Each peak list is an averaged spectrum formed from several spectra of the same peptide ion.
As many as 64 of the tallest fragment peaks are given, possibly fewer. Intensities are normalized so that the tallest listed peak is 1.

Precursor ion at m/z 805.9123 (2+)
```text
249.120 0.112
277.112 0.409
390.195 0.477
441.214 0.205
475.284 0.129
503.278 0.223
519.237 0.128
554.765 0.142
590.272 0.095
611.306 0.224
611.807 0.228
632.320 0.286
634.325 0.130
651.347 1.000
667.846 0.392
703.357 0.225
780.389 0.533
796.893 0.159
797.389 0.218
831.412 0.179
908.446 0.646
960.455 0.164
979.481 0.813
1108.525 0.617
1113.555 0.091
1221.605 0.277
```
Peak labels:
441.214  y3
651.347  y5
780.389  y6
908.446  y7
979.481  y8
1108.525  y9
554.765  y9 2+
1221.605  y10
611.306  y10 2+
667.846  y11 2+
277.112  b2
390.195  b3
503.278  b4
632.320  b5
703.357  b6
831.412  b7
960.455  b8
634.325  y5-NH3
249.120  a2
475.284  a4
796.893  precursor-H2O 2+
797.389  precursor-NH3 2+
611.807  y10 2+ 13C
ID: FEILEAQEPIHER
Match probability: 0.99
Not ruled out: none
Mods: none
Formula: C72H111N19O23
Cleavages seen: 8 of 12
Order taken from the database: F1-E2, P9-I10, H11-R13

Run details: In terms of species, the sample is from Zea mays. Fragmentation was done with CID.